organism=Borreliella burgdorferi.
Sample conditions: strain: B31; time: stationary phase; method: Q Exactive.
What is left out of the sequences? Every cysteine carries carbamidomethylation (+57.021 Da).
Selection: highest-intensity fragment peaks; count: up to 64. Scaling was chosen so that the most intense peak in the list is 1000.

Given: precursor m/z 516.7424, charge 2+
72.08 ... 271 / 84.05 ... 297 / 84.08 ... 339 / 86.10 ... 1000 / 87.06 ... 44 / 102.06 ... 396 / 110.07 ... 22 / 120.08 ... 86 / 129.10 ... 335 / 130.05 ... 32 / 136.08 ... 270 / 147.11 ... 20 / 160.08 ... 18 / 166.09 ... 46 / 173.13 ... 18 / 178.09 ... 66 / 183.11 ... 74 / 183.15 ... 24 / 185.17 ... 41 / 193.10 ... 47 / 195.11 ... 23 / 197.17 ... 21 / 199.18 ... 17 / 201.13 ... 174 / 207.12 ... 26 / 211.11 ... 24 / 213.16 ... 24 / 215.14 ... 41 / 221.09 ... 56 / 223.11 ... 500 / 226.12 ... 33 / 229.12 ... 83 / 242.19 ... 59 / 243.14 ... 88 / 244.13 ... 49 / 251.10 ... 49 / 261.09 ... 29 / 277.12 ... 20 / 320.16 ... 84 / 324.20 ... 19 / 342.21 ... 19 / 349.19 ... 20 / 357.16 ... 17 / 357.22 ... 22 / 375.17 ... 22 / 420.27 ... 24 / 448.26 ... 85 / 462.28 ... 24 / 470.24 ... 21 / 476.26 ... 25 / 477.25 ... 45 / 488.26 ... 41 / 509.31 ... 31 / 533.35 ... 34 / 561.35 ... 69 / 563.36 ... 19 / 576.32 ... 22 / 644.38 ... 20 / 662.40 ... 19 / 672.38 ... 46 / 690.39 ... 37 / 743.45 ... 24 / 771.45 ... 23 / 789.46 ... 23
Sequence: N(deam)Y(ph)LLPKGF
Assignment confidence: very likely
PTMs: deamidation on N1 and phosphorylation on Y2 | Molecular formula: C47H70N9O15P | Theoretical neutral mass: 1031.4729 Da | Explained intensity: 43% | Backbone bonds with an ion: 4 of 7 | Measured neutral mass: 1031.470 Da
Peak assignments:
- imm(K-17), 84.08
- imm(L/I), 86.10
- imm(F), 120.08
- imm(Y), 136.08
- y1, 166.09
- y2, 223.11
- y4, 448.26
- y5, 561.35